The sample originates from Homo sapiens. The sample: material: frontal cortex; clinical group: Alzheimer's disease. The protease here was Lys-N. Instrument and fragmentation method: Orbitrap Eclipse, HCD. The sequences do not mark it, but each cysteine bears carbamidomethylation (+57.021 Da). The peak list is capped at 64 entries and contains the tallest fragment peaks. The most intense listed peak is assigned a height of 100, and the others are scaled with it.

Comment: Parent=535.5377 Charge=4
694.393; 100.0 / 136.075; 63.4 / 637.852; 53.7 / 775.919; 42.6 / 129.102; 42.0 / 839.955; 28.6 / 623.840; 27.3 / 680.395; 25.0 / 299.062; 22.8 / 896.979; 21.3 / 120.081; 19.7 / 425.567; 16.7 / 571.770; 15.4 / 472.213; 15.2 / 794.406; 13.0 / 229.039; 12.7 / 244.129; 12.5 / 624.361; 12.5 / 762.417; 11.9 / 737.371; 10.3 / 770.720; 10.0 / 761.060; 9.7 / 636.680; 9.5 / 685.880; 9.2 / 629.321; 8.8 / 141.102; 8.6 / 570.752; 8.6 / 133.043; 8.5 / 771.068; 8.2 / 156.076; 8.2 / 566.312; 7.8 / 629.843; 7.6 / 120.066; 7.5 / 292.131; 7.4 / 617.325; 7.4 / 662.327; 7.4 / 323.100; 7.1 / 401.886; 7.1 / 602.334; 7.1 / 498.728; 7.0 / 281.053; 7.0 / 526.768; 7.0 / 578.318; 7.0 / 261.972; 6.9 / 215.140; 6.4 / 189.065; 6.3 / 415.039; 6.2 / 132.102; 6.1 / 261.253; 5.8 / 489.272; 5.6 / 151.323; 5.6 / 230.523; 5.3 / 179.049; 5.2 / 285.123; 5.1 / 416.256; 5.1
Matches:
- KRDAYVSRLNAIYQNNLT: highly likely
Molecular formula: C93H151N29O29; Calculated mass: 2138.1232 Da; Precursor mass error: -0.7 ppm; Explained intensity: 45%; Bond coverage: 7 of 17; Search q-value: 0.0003; Source protein: Glutathione reductase, mitochondrial (GSR, P00390); Residues: 146-163; Observed mass: 2138.122 Da; Residues the ladder does not order: K1-N10, N16-L17
Peak assignments: 120.066 y1+, 602.334 b10++, 401.886 b10+++, 637.852 b11++, 425.567 b11+++, 694.393 b12++, 775.919 b13++, 839.955 b14++, 896.979 b15++, 215.140 y2-H2O+, 685.880 b12-NH3++, 292.131 internal YQ, 136.075 Imm-Y